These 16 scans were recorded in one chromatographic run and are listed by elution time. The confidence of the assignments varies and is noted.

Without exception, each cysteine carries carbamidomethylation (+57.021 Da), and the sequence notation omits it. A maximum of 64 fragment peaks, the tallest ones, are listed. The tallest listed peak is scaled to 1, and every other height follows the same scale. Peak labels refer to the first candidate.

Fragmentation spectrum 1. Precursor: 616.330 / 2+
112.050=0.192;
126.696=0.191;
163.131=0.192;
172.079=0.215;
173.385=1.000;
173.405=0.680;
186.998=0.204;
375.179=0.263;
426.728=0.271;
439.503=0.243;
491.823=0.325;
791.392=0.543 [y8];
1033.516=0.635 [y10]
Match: VVELGSQGSIDK (confidence 60%); else none of these (confidence 40%)

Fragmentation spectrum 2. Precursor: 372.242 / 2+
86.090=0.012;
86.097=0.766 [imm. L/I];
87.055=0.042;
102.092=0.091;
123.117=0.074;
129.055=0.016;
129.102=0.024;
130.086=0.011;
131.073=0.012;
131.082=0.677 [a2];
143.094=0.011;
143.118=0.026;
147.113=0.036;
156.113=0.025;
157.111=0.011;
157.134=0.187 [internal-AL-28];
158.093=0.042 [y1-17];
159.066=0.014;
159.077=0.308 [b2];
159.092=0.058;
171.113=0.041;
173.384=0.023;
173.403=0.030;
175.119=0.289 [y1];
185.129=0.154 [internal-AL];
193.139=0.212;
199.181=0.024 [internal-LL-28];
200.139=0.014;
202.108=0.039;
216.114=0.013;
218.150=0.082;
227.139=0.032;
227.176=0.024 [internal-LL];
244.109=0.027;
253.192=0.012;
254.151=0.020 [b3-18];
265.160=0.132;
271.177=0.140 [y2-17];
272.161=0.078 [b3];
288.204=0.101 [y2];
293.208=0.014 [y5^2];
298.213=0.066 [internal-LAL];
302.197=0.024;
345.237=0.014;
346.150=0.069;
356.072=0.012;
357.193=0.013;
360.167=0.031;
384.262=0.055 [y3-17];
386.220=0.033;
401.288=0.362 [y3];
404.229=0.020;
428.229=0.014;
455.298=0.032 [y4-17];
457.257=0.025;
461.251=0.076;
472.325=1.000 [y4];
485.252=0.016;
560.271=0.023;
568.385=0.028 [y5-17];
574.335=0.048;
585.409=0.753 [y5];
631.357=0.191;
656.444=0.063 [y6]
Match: SALALLR (confidence 95%)
PTMs: none; Calculated monoisotopic mass: 742.4701 Da; Bonds covered: 6 of 6; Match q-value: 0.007

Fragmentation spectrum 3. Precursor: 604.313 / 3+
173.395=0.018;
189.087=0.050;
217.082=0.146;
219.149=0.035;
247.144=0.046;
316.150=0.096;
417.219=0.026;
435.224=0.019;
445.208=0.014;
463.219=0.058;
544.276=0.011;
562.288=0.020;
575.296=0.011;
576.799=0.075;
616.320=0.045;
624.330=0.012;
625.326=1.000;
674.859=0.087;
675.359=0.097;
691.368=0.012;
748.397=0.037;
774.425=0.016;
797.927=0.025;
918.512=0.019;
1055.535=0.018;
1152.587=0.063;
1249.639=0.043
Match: unassigned

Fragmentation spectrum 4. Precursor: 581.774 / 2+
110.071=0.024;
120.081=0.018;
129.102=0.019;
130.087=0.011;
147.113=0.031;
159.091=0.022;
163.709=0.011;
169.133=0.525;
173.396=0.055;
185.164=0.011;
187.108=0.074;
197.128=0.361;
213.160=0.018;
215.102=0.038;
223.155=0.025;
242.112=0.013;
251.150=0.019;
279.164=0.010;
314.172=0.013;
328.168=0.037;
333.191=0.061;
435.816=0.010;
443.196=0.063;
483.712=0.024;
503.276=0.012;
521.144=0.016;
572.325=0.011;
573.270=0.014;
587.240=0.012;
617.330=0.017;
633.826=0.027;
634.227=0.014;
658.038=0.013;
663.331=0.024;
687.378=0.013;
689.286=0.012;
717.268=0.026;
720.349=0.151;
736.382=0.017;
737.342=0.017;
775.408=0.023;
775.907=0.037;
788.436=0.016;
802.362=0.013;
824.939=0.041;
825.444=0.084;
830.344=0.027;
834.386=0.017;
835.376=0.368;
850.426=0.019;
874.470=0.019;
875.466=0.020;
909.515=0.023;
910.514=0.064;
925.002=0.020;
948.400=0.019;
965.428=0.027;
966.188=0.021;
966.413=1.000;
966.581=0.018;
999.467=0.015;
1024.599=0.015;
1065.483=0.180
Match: unassigned

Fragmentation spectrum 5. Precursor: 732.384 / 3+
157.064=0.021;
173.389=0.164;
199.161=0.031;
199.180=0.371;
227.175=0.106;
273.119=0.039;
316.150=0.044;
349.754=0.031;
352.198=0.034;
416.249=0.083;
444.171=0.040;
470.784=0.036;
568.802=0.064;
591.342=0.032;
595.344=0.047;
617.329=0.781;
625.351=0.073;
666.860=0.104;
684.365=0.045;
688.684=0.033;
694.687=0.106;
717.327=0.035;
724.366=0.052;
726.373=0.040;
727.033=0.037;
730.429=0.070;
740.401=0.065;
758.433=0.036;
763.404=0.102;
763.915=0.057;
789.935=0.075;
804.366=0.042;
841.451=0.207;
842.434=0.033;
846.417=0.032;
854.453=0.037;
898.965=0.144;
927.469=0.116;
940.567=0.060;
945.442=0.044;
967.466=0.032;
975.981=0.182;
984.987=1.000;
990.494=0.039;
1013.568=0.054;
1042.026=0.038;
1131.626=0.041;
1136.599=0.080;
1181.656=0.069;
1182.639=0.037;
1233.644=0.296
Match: not identified

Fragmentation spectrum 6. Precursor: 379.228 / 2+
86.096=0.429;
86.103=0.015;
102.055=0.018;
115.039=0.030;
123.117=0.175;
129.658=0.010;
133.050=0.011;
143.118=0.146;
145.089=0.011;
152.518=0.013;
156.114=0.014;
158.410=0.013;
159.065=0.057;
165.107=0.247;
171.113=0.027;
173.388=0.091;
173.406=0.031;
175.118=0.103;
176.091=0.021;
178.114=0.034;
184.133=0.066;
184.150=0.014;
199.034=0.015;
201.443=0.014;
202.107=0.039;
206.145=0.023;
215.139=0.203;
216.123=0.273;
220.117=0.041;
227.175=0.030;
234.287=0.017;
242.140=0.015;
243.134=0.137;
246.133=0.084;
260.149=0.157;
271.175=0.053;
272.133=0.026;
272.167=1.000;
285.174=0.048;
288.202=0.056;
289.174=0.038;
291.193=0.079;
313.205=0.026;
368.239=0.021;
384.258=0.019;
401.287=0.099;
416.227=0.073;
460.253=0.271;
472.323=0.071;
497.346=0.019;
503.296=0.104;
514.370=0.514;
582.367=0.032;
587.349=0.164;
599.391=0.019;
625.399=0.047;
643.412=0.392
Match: no reliable match

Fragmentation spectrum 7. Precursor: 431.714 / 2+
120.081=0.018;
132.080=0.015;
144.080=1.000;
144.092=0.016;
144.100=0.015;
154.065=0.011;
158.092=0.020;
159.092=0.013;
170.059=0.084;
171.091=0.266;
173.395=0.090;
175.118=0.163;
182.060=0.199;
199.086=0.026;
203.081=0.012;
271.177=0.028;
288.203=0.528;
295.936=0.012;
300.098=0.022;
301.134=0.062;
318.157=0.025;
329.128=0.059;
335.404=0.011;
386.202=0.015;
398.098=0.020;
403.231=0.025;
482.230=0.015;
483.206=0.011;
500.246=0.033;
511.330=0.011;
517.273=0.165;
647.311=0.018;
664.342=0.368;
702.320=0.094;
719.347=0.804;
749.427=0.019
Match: none found

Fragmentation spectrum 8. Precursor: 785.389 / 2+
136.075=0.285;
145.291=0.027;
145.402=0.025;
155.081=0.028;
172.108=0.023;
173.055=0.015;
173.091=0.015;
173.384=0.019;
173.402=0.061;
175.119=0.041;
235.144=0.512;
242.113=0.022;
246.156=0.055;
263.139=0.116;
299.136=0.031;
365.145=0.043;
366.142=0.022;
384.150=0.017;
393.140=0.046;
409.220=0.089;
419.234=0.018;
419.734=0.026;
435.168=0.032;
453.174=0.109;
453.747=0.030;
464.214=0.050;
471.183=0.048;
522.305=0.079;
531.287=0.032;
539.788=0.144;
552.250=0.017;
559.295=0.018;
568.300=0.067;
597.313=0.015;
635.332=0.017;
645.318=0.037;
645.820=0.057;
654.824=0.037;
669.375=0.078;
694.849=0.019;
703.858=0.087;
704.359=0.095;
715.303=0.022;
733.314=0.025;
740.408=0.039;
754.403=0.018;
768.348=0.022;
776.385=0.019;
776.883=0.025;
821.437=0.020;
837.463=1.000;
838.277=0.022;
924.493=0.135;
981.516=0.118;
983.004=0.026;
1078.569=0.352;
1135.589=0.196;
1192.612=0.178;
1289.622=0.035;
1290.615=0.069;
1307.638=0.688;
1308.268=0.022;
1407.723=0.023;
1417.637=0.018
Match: no confident match

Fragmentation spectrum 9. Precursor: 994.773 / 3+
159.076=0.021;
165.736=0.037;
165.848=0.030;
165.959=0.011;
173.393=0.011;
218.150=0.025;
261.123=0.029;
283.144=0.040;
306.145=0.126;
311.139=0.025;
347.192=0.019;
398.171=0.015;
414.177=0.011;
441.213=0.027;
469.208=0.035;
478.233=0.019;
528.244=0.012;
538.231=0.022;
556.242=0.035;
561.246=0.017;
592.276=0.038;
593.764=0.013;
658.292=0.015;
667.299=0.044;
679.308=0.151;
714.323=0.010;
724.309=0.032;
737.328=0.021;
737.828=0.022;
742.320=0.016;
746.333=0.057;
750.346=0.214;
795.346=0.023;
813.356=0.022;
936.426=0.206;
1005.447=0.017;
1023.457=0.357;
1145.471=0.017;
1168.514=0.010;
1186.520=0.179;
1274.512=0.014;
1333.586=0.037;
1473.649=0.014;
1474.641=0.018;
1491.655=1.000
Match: no peptide assigned

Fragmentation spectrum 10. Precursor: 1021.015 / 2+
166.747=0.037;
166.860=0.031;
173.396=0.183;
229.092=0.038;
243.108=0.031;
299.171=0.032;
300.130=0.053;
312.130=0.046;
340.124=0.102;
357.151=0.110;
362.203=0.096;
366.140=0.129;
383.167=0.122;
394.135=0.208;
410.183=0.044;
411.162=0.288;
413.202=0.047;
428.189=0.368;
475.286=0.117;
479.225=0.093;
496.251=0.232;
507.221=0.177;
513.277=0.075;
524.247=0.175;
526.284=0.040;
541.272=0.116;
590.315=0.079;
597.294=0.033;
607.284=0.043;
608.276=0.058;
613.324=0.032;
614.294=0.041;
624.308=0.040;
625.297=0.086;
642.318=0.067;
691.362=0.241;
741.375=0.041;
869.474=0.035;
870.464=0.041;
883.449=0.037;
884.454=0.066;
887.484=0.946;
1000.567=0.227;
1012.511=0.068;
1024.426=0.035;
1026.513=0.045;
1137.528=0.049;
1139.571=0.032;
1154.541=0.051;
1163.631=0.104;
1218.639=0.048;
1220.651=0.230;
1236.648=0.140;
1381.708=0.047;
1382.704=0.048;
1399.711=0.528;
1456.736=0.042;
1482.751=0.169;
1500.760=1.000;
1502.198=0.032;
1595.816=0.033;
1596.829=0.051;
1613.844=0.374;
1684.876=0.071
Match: unassigned

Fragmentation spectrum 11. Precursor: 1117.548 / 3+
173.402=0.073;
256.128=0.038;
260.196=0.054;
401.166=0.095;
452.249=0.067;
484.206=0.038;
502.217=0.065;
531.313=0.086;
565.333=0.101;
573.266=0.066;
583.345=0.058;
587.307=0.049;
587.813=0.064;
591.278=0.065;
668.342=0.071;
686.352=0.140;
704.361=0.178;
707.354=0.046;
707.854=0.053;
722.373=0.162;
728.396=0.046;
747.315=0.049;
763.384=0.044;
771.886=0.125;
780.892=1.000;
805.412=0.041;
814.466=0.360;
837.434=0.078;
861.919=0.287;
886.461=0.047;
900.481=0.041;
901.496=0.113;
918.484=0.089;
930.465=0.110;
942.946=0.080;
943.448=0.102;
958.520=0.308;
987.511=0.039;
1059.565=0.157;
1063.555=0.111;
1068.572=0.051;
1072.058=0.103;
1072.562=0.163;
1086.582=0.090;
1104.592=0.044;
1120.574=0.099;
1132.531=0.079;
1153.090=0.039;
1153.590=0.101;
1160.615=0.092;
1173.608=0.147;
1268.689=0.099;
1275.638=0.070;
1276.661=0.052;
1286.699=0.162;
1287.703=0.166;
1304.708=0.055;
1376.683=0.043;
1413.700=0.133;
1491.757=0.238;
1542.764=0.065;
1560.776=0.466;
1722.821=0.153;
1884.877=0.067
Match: none found

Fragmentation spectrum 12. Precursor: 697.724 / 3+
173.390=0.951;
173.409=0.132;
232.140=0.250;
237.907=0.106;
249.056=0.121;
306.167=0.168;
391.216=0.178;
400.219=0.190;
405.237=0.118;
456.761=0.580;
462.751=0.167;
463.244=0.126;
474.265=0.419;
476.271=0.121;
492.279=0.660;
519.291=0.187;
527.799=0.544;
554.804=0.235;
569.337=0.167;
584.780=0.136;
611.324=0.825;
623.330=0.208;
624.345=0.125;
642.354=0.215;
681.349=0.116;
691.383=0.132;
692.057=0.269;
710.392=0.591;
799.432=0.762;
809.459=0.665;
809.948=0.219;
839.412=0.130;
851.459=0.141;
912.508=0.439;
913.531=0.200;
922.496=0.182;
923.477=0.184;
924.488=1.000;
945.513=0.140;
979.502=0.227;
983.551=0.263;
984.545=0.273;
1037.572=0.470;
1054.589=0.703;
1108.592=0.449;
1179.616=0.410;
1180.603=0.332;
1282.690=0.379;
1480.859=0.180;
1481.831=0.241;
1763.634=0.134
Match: not identified

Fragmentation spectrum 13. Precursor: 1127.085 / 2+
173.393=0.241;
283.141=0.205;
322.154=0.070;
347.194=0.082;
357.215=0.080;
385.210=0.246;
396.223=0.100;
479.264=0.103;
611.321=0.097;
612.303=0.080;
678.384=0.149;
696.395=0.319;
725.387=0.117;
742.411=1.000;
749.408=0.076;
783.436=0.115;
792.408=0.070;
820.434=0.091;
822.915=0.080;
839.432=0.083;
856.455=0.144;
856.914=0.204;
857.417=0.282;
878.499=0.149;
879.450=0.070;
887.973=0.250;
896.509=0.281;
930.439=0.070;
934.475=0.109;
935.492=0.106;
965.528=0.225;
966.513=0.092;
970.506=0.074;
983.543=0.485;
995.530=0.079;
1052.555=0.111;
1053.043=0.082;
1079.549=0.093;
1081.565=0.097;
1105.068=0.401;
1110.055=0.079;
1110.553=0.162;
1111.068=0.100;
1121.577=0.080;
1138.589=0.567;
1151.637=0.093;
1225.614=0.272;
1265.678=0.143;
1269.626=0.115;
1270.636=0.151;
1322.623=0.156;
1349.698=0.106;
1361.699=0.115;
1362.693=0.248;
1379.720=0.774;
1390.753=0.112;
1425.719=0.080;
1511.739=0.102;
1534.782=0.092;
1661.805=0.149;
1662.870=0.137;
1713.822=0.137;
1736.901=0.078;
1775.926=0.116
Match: unassigned

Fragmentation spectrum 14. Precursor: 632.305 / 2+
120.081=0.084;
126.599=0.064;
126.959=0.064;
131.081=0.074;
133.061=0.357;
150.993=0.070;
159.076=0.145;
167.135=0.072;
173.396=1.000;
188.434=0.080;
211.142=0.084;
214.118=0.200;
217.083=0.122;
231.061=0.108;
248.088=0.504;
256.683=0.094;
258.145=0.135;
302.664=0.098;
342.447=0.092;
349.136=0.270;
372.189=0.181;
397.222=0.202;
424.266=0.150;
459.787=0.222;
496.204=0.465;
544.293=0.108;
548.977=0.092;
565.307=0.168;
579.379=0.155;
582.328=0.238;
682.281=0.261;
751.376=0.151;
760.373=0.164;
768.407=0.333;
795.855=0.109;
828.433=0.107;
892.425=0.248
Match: unassigned

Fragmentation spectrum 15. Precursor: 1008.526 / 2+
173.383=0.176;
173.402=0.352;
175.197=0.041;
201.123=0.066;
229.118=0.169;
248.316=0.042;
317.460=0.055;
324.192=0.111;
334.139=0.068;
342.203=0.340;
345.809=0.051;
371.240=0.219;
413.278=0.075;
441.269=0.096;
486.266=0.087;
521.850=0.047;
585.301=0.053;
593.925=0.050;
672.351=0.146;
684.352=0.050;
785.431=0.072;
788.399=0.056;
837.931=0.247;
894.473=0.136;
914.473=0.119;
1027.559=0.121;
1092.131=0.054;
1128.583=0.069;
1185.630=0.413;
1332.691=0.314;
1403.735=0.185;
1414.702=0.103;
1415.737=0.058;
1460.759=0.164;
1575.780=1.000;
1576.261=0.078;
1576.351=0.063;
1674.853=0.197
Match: not identified

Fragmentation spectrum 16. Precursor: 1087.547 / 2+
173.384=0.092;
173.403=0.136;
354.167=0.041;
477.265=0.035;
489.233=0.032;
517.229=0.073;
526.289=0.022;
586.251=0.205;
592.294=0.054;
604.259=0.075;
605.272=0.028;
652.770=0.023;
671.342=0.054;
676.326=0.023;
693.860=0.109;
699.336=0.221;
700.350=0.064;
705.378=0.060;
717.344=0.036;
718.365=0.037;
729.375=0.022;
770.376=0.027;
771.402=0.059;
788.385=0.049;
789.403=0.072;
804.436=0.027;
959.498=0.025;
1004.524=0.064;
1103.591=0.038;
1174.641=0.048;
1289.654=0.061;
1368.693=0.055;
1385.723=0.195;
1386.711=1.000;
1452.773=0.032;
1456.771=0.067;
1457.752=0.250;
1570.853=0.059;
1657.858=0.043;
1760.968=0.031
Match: not identified

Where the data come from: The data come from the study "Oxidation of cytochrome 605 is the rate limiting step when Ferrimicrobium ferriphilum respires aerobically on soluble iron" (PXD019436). The biological source of the sample is Ferrimicrobium acidiphilum DSM 19497. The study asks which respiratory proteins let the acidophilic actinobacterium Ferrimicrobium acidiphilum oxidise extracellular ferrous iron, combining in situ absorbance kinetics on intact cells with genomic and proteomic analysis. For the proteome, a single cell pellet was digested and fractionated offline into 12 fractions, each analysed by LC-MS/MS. Sample conditions: run type: fraction series; strain: DSM 19497; material: cells; fraction: basic reverse phase fraction 11. The peptides result from digestion with trypsin. Which instrument and fragmentation? Orbitrap Fusion and HCD.